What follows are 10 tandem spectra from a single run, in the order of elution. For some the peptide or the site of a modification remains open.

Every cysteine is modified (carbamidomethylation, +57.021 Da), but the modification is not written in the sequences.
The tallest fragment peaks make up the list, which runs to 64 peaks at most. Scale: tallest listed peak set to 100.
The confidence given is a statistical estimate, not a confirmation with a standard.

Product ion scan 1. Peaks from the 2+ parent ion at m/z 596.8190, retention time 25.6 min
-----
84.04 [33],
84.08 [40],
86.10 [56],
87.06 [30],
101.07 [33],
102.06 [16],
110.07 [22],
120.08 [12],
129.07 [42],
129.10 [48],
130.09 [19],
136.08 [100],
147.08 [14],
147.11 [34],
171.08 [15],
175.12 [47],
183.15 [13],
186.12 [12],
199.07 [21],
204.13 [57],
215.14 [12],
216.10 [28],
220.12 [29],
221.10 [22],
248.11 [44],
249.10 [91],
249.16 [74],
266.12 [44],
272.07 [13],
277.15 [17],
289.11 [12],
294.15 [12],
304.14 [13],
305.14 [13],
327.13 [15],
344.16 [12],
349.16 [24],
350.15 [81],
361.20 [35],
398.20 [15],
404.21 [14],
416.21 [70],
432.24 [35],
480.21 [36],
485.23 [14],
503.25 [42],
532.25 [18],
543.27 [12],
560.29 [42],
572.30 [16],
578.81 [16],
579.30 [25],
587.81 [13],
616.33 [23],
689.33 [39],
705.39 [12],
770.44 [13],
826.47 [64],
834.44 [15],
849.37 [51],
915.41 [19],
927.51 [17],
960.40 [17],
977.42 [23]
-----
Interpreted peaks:
| m/z | ion |
|---|---|
| 147.11 | y1+ |
| 204.13 | y2+ |
| 416.21 | y4+ |
| 503.25 | y5+ |
| 616.33 | y6+ |
| 826.47 | y8+ |
| 927.51 | y9+ |
| 266.12 | b2+ |
| 129.10 | y1-H2O+ |
| 130.09 | y1-NH3+ |
| 186.12 | y2-H2O+ |
| 398.20 | y4-H2O+ |
| 485.23 | y5-H2O+ |
| 248.11 | b2-H2O+ |
| 249.10 | b2-NH3+ |
| 349.16 | b3-H2O+ |
| 350.15 | b3-NH3+ |
| 101.07 | a1+ |
| 587.81 | precursor-H2O++ |
| 84.04 | Imm-Q-NH3 |
| 84.08 | Imm-K-NH3 |
| 86.10 | Imm-L/I |
| 110.07 | Imm-H |
Ranked matches:
1. QHTPILSPDGK (confident, 99%)
Formula: C52H85N15O17
Theoretical neutral mass: 1191.6248 Da
Error: -1.1 ppm
Bond coverage: 7 of 10
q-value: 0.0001
Order not fixed by the main ion series: Q1-H2, P4-I5, P8-D9
Probable co-eluting peptide: TNQCEQAWR [z=2] - y1+ 175.12, b2+ 216.10, b3+ 344.16, y2+ 361.20, y3+ 432.24, y4+ 560.29, y5+ 689.33, y6+ 849.37, y7+ 977.42

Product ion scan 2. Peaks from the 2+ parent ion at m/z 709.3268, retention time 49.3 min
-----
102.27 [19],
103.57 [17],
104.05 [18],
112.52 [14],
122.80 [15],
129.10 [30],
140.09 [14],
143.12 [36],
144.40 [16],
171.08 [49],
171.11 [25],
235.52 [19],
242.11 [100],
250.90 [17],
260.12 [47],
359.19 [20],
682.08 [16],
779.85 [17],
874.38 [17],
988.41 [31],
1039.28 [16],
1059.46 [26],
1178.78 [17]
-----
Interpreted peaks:
| m/z | ion |
|---|---|
| 874.38 | y7+ |
| 988.41 | y8+ |
| 1059.46 | y9+ |
| 260.12 | b3+ |
| 359.19 | b4+ |
| 129.10 | y1-H2O+ |
| 171.08 | b2-H2O+ |
| 242.11 | b3-H2O+ |
| 143.12 | internal-AV-CO |
| 171.11 | internal-AV |
| 104.05 | Imm-M |
Ranked matches:
1. STAVANSMNYMTK (probable, 90%)
Formula: C58H96N16O21S2
Theoretical neutral mass: 1416.6377 Da
Error: +0.9 ppm
Bond coverage: 4 of 12
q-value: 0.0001
Order not fixed by the main ion series: S1-A3, S7-K13

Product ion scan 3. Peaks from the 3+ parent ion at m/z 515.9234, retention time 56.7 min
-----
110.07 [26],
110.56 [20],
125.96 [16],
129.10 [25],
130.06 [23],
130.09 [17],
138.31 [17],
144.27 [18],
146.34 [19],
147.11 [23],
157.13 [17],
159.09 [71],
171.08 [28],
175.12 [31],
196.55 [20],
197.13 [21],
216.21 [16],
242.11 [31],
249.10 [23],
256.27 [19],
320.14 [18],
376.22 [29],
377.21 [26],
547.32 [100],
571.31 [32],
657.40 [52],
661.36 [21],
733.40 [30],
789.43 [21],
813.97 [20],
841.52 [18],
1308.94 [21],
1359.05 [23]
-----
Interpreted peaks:
| m/z | ion |
|---|---|
| 175.12 | y1+ |
| 377.21 | y3+ |
| 547.32 | y5+ |
| 733.40 | y6+ |
| 249.10 | b2-NH3+ |
| 320.14 | b3-NH3+ |
| 110.07 | Imm-H |
| 159.09 | Imm-W |
Ranked matches:
1. QHAFQNSWGITTR (probable, 90%)
Formula: C68H100N22O20
Theoretical neutral mass: 1544.7484 Da
Error: -0.0 ppm
Bond coverage: 4 of 12
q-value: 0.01
Order not fixed by the main ion series: Q1-S7, G9-I10

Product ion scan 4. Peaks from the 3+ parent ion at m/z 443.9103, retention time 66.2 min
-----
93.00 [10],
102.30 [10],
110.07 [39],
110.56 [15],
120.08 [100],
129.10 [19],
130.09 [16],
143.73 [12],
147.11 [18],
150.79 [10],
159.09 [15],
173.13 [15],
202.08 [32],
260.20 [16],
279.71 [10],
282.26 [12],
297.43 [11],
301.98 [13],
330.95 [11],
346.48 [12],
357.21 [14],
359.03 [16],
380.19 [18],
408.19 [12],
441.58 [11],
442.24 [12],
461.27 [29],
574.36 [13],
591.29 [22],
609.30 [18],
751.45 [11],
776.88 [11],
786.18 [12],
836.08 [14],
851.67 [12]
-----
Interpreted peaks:
| m/z | ion |
|---|---|
| 147.11 | y1+ |
| 260.20 | y2+ |
| 461.27 | y4+ |
| 574.36 | y5+ |
| 380.19 | b3+ |
| 609.30 | b6+ |
| 129.10 | y1-H2O+ |
| 130.09 | y1-NH3+ |
| 357.21 | y3-NH3+ |
| 591.29 | b6-H2O+ |
| 202.08 | internal-SN |
| 110.07 | Imm-H |
| 120.08 | Imm-F |
Ranked matches:
1. LEHASAFLSNLK (confident, 99%)
Formula: C60H96N16O18
Theoretical neutral mass: 1328.7089 Da
Error: +0.2 ppm
Bond coverage: 6 of 11
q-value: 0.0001
Order not fixed by the main ion series: L1-H3, A4-A6, S9-N10

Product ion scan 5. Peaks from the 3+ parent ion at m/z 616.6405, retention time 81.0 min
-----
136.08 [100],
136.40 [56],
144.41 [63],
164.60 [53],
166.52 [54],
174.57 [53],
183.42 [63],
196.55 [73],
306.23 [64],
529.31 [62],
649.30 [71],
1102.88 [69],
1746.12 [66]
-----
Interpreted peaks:
| m/z | ion |
|---|---|
| 529.31 | y4+ |
| 649.30 | b5+ |
Ranked matches:
1. HPDLWPEPEAFKPER (possible, 60%)
2. none of these (possible, 40%)

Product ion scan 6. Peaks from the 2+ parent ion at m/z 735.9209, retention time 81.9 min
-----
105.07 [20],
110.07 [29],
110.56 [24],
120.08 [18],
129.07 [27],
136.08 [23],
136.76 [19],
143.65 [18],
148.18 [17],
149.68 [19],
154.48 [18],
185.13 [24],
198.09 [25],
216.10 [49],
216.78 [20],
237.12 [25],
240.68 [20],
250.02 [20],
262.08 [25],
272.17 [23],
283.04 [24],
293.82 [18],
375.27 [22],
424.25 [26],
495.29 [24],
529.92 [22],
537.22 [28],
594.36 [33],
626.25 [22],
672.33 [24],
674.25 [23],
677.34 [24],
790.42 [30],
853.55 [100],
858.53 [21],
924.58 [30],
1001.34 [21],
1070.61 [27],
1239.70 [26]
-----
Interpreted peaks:
| m/z | ion |
|---|---|
| 853.55 | y8+ |
| 924.58 | y9+ |
| 185.13 | b2+ |
Ranked matches:
1. IATCTAPVNIAVIK (possible, 60%)
2. none of these (possible, 40%)

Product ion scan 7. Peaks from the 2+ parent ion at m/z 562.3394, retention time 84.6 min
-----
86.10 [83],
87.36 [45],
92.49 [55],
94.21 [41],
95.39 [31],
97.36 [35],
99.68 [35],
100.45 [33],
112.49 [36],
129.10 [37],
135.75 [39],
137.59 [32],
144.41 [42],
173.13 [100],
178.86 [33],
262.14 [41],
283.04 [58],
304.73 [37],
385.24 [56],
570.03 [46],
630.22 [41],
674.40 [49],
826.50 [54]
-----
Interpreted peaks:
| m/z | ion |
|---|---|
| 262.14 | y2+ |
| 385.24 | y7++ |
| 826.50 | y8+ |
| 129.10 | y1-H2O+ |
| 173.13 | a2+ |
| 86.10 | Imm-L/I |
Ranked matches:
1. SIPGPAIIIDK (probable, 90%)
Formula: C52H90N12O15
Theoretical neutral mass: 1122.6649 Da
Error: -0.5 ppm
Bond coverage: 3 of 10
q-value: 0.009
Order not fixed by the main ion series: S1-P3, P5-I9, D10-K11

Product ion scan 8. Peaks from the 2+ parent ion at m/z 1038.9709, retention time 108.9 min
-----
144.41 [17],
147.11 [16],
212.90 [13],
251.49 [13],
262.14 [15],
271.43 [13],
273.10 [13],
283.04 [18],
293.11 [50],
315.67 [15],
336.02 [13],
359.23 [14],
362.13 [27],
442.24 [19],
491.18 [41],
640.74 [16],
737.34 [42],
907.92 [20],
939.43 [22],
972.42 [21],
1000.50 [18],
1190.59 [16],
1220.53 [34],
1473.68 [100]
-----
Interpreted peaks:
| m/z | ion |
|---|---|
| 147.11 | y1+ |
| 262.14 | y2+ |
| 972.42 | y8+ |
| 1220.53 | y10+ |
| 1473.68 | y13+ |
| 737.34 | y13++ |
| 362.13 | b3+ |
| 491.18 | b4+ |
| 293.11 | internal-YE |
Ranked matches:
1. [-17.0265]-QSYELPGVTFHQGDLCDK (probable, 90%)
Formula: C91H133N23O31S
Theoretical neutral mass: 2075.9259 Da
Error: +0.7 ppm
Bond coverage: 7 of 17
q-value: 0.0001
Order not fixed by the main ion series: Q1-Y3, P6-V8, T9-F10, H11-C16

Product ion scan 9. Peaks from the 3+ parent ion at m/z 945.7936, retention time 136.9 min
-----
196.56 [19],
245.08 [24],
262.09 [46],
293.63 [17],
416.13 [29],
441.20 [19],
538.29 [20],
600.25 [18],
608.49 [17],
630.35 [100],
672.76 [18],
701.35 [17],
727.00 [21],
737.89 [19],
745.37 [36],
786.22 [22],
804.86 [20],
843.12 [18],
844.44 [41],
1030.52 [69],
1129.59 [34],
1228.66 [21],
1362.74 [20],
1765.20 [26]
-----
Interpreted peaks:
| m/z | ion |
|---|---|
| 630.35 | y6+ |
| 745.37 | y7+ |
| 844.44 | y8+ |
| 1030.52 | y9+ |
| 1129.59 | y10+ |
| 1228.66 | y11+ |
| 262.09 | b2+ |
| 441.20 | internal-DPLD |
Ranked matches:
1. TCPAEYSGLKEEELVVWVDPLDGTK (probable, 90%)
Formula: C126H195N29O43S
Theoretical neutral mass: 2834.3684 Da
Error: -3.3 ppm
Bond coverage: 7 of 24
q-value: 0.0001
Order not fixed by the main ion series: T1-C2, P3-L14, P20-K25

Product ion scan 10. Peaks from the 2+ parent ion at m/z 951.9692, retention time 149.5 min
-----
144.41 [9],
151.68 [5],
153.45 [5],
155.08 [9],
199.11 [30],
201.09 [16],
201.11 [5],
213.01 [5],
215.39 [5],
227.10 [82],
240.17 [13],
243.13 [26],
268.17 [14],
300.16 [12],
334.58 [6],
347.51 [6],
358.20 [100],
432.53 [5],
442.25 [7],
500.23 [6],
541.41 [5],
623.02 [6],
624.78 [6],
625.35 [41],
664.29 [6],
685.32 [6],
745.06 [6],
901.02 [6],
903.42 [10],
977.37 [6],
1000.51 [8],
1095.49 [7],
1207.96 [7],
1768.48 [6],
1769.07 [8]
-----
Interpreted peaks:
| m/z | ion |
|---|---|
| 358.20 | y3+ |
| 625.35 | y6+ |
| 1000.51 | y9+ |
| 201.09 | b2+ |
| 300.16 | b3+ |
| 500.23 | b5+ |
| 903.42 | b9+ |
| 243.13 | y2-H2O+ |
| 155.08 | internal-PG |
| 199.11 | internal-PE-CO |
| 227.10 | internal-PE |
| 268.17 | internal-PGL |
Ranked matches:
1. AEVEAFAGQFPMPGLPEL (probable, 90%)
Formula: C88H131N19O26S
Theoretical neutral mass: 1901.9233 Da
Error: +0.3 ppm
Bond coverage: 6 of 17
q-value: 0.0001
Order not fixed by the main ion series: A1-E2, E4-A5, F6-Q9, F10-M12, P13-L15, P16-L18

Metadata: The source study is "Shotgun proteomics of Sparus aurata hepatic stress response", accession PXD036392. The sample under study is from Sparus aurata. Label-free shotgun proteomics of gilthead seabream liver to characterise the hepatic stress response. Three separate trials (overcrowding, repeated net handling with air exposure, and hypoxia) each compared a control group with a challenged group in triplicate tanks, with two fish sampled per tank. Experimental condition: material: liver; trial: net handling; time: 45 days. The peptides result from digestion with trypsin. Acquisition was done on Q Exactive.